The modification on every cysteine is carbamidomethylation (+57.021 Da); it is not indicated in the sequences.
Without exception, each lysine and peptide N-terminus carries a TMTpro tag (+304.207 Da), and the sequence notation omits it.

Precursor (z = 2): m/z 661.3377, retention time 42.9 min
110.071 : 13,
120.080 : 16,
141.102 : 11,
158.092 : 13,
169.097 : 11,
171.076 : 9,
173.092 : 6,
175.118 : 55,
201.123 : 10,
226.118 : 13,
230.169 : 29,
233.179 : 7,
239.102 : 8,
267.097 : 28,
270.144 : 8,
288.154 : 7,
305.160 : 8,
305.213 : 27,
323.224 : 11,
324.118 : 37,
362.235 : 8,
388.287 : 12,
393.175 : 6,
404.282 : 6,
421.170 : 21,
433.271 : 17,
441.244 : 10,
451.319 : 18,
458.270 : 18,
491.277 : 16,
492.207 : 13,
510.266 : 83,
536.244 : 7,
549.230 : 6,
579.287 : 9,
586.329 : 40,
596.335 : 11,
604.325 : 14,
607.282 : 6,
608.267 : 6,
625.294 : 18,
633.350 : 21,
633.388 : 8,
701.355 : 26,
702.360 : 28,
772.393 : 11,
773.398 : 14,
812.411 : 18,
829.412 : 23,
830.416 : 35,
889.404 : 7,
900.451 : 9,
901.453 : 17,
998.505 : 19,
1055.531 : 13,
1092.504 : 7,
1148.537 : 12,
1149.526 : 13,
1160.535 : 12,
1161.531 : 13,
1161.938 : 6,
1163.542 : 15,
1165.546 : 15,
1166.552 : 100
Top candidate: QYTDSTFR, secure
Matched intensity: 26%; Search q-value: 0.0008; From protein: Ceruloplasmin (CP, P00450); Position in protein: 786-793; Organism: Homo sapiens; Observed mass: 1320.661 Da; Residues the ladder does not order: S5-F7
Assignments:
imm. F 120.080
y1-NH3+ 158.092
y1+ 175.118
y2-NH3+ 305.160
cleaved tag 305.213
b1+ 433.271
y4+ 510.266
b2+ 596.335
y5-H2O+ 607.282
y5-NH3+ 608.267
y5+ 625.294
b4+ 812.411
y7+ 889.404

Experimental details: Species sampled: Homo sapiens. Proteins were digested with trypsin. Note that the data were acquired on Orbitrap Exploris 480 with HCD fragmentation.